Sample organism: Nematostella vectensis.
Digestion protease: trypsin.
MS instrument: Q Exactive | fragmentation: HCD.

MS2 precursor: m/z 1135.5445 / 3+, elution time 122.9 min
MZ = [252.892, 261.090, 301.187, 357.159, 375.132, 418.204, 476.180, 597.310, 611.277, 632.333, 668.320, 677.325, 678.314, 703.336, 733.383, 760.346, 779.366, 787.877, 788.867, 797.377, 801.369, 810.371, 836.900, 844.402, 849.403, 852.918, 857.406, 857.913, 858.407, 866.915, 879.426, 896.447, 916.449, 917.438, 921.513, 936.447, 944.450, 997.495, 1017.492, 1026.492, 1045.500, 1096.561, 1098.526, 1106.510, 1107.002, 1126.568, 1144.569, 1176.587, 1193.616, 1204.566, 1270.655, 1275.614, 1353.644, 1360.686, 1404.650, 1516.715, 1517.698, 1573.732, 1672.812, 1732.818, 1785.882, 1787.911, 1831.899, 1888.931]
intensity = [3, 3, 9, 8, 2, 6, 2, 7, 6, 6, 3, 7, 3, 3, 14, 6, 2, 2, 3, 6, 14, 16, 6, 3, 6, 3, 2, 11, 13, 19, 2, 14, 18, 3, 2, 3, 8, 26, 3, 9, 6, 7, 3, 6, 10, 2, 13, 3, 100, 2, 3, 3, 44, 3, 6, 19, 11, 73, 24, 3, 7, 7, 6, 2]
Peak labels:
  418.204 y(3)
  632.333 y(5)
  733.383 y(6)
  896.447 y(7)
  997.495 y(8)
  1096.561 y(9)
  1193.616 y(10)
  597.310 y(10)(2+)
  1353.644 y(11)
  677.325 y(11)(2+)
  1516.715 y(12)
  1573.732 y(13)
  1672.812 y(14)
  836.900 y(14)(2+)
  1785.882 y(15)
  611.277 b(5)
  797.377 b(7)
  944.450 b(8)
  1045.500 b(9)
  1144.569 b(10)
  1275.614 b(11)
  1404.650 b(12)
  810.371 b(14)(2+)
  1732.818 b(15)
  866.915 b(15)(2+)
  1831.899 b(16)
  916.449 b(16)(2+)
  1026.492 b(18)(2+)
  1106.510 b(19)(2+)
  1204.566 b(21)(2+)
  879.426 y(7)-17
  1176.587 y(10)-17
  668.320 y(11)-18(2+)
  779.366 b(7)-18
  801.369 b(14)-18(2+)
  857.913 b(15)-18(2+)
  858.407 b(15)-17(2+)
  936.447 b(17)-17(2+)
  1017.492 b(18)-18(2+)
  261.090 int. ME
  357.159 int. C(+57.02)PV
  375.132 int. MEN
  476.180 int. MENT
  1107.002 b(19)(2+) M+1
Peptide: TKHEN(+0.98)SVFTVMENTLVGYC(+57.02)PVTYTTLNER
Confidence in the match: 90%
Elemental formula: C148H230N38O50S2
Calculated monoisotopic mass: 3403.6064 Da
Precursor mass error: +1.5 ppm
Intensity explained: 88%
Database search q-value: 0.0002
Observed mass: 3403.612 Da
Order not fixed by the main ion series: T1-N5, S6-V7, N13-T14, T25-L26, N27-R29